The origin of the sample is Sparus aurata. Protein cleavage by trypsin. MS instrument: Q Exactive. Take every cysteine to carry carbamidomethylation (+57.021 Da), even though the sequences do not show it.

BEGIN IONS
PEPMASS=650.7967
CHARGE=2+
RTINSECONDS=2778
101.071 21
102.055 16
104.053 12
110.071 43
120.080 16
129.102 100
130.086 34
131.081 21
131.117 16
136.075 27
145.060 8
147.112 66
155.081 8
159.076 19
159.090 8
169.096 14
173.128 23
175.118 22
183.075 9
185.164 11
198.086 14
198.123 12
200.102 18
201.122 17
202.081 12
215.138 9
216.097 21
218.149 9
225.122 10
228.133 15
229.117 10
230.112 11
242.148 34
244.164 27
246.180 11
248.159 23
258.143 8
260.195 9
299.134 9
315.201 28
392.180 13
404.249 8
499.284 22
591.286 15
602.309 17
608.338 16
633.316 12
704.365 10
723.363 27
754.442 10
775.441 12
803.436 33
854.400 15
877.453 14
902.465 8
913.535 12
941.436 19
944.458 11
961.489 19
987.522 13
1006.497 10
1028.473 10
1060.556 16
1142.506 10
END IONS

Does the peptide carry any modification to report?
No, nothing to report.

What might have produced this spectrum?
ASGGSSMDGFSAVK (almost certain, 99%)

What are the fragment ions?
129.102,y1-18
147.112,y1
130.086,y1-17
723.363,y7
216.097,b3
131.081,a2
941.436,y9
159.076,b2
608.338,y6
120.080,F immonium
854.400,y8
198.086,b3-18
104.053,M immonium
202.081,int SGG
246.180,y2
1142.506,y12
1028.473,y10
404.249,y4
258.143,int SAV

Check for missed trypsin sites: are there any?
No missed cleavages.